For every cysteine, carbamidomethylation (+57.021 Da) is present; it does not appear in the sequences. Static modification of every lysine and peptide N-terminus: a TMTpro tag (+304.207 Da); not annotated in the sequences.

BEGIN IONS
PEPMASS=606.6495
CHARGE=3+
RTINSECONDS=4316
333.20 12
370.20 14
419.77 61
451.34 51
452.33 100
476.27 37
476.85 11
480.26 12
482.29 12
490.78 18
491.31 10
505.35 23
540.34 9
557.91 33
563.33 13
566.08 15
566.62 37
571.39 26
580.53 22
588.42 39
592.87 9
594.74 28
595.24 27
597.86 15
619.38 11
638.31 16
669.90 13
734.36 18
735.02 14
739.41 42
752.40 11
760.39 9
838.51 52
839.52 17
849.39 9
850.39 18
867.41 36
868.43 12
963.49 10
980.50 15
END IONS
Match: YAEAVIDNGTFGTR
ID confidence: 0.99
Modified residues: only the fixed ones; Calculated mass: 1816.9280 Da; Share of listed intensity explained: 47%; Bonds covered: 8 of 13; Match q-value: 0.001; Protein match: Polyribonucleotide nucleotidyltransferase (pnp, A0A291QHG1); Protein positions: 7-20; Protein's organism: Streptomyces formicae; Peptide ends: one end was not made by the enzyme; Order not fixed by the main ion series: Y1-A4, G12-R14
Interpreted peaks: y3 (333.20); b5^2 (419.77); b6^2 (476.27); y4 (480.26); y9^2 (490.78); y10^2 (540.34); y5-H2O (563.33); b9^2 (619.38); y6 (638.31); b10^2 (669.90); b11-H2O^2 or y7-H2O (734.36); b4 (739.41); y7 (752.40); b5 (838.51); b5 iso1 (839.52); y8-H2O (849.39); y8-NH3 (850.39); y8 (867.41); y8 iso1 (868.43); y9-NH3 (963.49); y9 (980.50)

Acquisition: This sample is of Streptomyces formicae origin. Conditions of this sample: material: whole-cell biomass; medium: SFM agar; time: 5 days growth. Digestion protease: trypsin. Acquired on Orbitrap Eclipse with CID. Fragment tolerance: 0.5 m/z.